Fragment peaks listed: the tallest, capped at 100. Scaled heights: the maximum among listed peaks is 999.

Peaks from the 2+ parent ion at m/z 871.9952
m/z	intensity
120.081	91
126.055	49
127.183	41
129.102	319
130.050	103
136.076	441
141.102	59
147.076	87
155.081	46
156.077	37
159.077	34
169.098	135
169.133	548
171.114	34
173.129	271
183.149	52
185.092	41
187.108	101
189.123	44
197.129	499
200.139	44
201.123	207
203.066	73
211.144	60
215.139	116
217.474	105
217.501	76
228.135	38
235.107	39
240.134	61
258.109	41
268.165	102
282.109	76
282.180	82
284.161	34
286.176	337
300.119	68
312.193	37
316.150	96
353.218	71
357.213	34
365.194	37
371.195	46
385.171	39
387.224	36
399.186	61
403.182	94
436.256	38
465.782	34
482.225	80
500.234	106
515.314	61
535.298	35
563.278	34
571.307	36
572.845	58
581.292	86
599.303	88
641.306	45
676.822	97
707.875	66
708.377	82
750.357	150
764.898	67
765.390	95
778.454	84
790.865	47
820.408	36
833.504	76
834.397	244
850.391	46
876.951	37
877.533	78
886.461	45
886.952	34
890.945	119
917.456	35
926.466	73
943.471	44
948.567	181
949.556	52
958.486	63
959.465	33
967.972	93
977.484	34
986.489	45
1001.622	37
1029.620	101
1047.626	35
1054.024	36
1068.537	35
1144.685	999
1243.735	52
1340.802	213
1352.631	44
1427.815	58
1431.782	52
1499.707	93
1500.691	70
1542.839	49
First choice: TVDSPVPVAVNRPVPVP
Estimated confidence: 99%
Error: +1.8 ppm
Intensity explained: 42%
Bonds covered: 11 of 16
Order not shown by the fragments: T1-V2, N11-V14, V16-P17
Explained peaks:
a(2): 173.129
y(2)-18: 197.129
b(2): 201.123
y(2): 215.139
PVA internal: 268.165
DSP-18 internal: 282.109
SPV internal: 284.161
DSP internal: 300.119
y(3): 312.193
b(3): 316.150
b(4)-18: 385.171
VDSP internal: 399.186
b(4): 403.182
b(5)-18: 482.225
b(5): 500.234
a(6): 571.307
y(11)^2+: 572.845
b(6)-18: 581.292
b(6): 599.303
b(14)-17^2+: 707.875
b(14)-17^2+ isotope: 708.377
y(7): 778.454
y(8): 877.533
y(9): 948.567
y(10): 1047.626
y(11): 1144.685
y(12): 1243.735
y(13): 1340.802
y(14): 1427.815
b(14): 1431.782
y(15): 1542.839

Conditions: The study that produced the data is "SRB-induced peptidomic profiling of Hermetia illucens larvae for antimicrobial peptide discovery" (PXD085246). Species of origin: Hermetia illucens. Sample conditions: material: whole larvae; time: fifth-instar larvae, 24 h after challenge; treatment: untreated control; extract: 8 M urea lysate, ultrafiltration filtrate (peptides). Protease treatment was omitted before the peptides were measured. Instrument: Q Exactive HF-X; fragmentation: HCD.